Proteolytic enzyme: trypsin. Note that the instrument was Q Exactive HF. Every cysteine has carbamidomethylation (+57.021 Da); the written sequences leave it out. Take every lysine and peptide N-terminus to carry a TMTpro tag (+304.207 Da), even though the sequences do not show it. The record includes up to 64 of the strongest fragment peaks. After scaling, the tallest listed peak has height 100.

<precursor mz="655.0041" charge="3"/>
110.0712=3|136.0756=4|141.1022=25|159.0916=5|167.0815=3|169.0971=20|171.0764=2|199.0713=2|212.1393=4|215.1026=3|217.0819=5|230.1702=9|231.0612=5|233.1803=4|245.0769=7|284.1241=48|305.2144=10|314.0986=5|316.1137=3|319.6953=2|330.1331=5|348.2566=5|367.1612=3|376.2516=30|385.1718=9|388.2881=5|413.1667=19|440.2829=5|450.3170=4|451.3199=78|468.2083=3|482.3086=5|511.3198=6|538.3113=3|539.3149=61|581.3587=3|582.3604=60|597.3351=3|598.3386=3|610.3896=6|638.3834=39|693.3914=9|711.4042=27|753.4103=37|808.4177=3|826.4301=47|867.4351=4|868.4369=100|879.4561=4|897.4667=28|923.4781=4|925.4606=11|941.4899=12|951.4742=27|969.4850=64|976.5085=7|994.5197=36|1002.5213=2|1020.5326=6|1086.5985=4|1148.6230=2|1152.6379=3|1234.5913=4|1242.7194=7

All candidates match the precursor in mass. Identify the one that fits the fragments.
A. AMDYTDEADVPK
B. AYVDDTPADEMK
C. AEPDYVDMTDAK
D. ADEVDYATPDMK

B
Compare the matched b and y ions: 2 for A, 12 for B, 2 for C and 3 for D.

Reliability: very high
Ion assignments: 136.0756: Imm-Y, 141.1022: internal PA-CO, 169.0971: internal PA, 199.0713: internal DT-H2O, 215.1026: internal VD, 217.0819: internal DT, 231.0612: internal DD, 245.0769: internal DE, 284.1241: internal PAD, 305.2144: cleaved tag, 316.1137: internal ADE, 348.2566: a1, 376.2516: b1, 385.1718: internal DTPA, 413.1667: internal PADE, 451.3199: y1, 511.3198: a2, 539.3149: b2, 582.3604: y2, 610.3896: a3, 638.3834: b3, 693.3914: y3-H2O, 711.4042: y3, 753.4103: b4, 808.4177: y4-H2O, 826.4301: y4, 868.4369: b5, 879.4561: y5-H2O, 897.4667: y5, 941.4899: a6, 951.4742: b6-H2O, 969.4850: b6, 976.5085: y6-H2O, 994.5197: y6, 1234.5913: b9-H2O